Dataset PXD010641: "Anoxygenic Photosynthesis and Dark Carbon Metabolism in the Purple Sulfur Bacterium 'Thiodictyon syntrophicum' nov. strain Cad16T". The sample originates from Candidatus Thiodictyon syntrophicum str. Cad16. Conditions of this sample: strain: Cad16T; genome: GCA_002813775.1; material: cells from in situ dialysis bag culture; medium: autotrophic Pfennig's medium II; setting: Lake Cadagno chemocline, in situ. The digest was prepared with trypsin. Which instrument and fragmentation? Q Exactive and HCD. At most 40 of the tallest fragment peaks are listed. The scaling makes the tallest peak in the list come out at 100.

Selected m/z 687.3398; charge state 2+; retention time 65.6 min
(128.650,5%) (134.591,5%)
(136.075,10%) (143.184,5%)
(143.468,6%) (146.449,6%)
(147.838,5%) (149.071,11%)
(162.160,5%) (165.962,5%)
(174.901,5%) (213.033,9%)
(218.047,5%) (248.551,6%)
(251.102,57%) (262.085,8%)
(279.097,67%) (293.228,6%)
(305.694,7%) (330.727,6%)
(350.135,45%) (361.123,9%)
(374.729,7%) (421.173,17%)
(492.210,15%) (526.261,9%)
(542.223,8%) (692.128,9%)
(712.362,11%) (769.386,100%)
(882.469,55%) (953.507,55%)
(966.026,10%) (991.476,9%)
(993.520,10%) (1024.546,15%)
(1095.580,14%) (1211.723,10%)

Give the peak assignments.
[(526.261, "y4"), (712.362, "y6 +SV"), (769.386, "y7 +G"), (882.469, "y8 +L"), (953.507, "y9 +A"), (1024.546, "y10 +A"), (1095.580, "y11 +A"), (279.097, "b2 +DY"), (350.135, "b3 +A"), (421.173, "b4 +A"), (492.210, "b5 +A"), (251.102, "a2"), (136.075, "Y immonium")]

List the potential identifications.
DYAAALGSVTSYR, probability 99%

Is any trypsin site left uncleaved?
No.

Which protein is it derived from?
Heat-shock protein (THSYN_02525, A0A2K8U2X9), residues 262 to 274.

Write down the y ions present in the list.
y4, y6, y7, y8, y9, y10 and y11.